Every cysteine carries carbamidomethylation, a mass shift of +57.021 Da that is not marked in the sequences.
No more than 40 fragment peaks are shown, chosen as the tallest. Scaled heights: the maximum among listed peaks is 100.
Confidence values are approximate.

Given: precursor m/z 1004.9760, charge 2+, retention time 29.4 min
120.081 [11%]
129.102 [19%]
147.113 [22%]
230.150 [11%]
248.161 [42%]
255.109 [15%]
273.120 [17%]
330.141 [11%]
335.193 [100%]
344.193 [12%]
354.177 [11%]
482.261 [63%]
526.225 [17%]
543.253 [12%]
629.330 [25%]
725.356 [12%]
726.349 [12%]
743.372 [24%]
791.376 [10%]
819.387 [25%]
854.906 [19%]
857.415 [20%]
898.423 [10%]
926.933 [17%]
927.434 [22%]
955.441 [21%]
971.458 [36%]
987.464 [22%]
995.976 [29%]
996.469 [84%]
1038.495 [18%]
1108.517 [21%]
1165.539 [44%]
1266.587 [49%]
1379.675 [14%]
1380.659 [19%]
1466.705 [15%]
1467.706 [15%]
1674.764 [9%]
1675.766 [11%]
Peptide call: VGGSAGNSLTGHNNNFFSTK 99%
Modifications: none | Calculated mass: 2007.9399 Da | Backbone bonds with an ion: 18 of 19 | Protein: Ficolin-1 (FCN1, O00602) | Protein positions: 240-259 | Observed mass: 2007.937 Da | Stretches of unproven order: G6-N7
Ion assignments: y3 335.19; precursor-NH3(2+) 996.47; y4 482.26; b14 1266.59; y10 1165.54; y2 248.16; y8 971.46; precursor-H2O(2+) 995.98; y15(2+) 819.39; y5 629.33; b9 743.37; y1 147.11; y18(2+) 13C 927.43; y19(2+) 955.44; y9 1108.52; y7 857.42; y16(2+) 854.91; a2 129.10; b12 1038.50; y18(2+) 926.93; int. GGSA 273.12; b7-NH3 526.23; y13 13C 1467.71; y13 1466.71; y12 1379.68; b7 543.25; b9-H2O 725.36; b9-NH3 726.35; int. SAGN 330.14; imm F 120.08; y2-H2O 230.15; b17 13C 1675.77; b5-H2O 354.18; y17(2+) 898.42; b17 1674.76

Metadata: The sample was obtained from Homo sapiens. Fragmentation technique: HCD.